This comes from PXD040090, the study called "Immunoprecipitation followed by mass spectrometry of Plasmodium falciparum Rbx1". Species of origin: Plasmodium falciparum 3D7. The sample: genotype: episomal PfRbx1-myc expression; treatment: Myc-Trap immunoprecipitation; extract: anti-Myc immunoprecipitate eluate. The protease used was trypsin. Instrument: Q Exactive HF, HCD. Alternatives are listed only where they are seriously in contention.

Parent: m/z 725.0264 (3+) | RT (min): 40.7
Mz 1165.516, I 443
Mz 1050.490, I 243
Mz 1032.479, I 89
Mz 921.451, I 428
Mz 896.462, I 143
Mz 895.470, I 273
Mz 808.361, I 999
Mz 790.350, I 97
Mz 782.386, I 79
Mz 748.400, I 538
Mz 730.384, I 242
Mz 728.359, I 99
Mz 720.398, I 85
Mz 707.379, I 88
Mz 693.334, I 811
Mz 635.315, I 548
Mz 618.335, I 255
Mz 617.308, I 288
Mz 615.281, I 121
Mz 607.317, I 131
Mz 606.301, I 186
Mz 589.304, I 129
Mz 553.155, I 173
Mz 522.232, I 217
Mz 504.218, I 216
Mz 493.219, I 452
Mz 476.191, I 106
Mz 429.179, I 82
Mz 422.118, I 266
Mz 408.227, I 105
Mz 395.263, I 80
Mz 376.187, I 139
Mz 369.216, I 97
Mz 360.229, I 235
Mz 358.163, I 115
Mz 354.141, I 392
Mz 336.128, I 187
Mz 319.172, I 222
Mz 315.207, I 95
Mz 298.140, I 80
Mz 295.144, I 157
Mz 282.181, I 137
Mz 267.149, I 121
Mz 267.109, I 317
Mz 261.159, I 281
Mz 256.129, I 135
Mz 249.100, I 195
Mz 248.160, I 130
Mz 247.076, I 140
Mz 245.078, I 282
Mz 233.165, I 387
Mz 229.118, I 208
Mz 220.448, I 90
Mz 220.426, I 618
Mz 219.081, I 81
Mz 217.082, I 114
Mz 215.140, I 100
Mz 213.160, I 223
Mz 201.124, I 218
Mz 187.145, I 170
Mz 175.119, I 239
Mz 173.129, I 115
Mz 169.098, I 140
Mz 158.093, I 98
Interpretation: EHSPAIIFIDEIDSLC[Propionamide]GSR - very likely, 90%
Modifications: propionamide on C16
Theoretical neutral mass: 2172.0521 Da
Share of listed intensity explained: 74%
Cleavages seen: 15 of 18
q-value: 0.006
From protein: Vacuolar protein sorting-associated protein 4 (PF3D7_1457500, Q8IKQ5)
Measured neutral mass: 2172.057 Da
Peak labels:
158.093	y1-NH3
169.098	PA internal
173.129	SL-CO internal
175.119	y1
201.124	SL internal
217.082	DE-CO internal
229.118	ID internal
233.165	IF-CO internal
245.078	DE internal
249.100	b2-H2O
256.129	SPA internal
261.159	IF internal
267.109	b2
282.181	PAI internal
295.144	y5-NH3++
319.172	y3
336.128	b3-H2O
354.141	b3
358.163	IDE internal
369.216	SPAI internal
376.187	FID internal
395.263	PAII internal
476.191	y4-NH3
493.219	y4
504.218	b5-H2O
522.232	b5
606.301	y5
607.317	a6
617.308	b6-H2O
635.315	b6
693.334	y6
730.384	b7-H2O
748.400	b7
790.350	y7-H2O
808.361	y7
895.470	b8
921.451	y8
1032.479	y9-H2O
1050.490	y9
1165.516	y10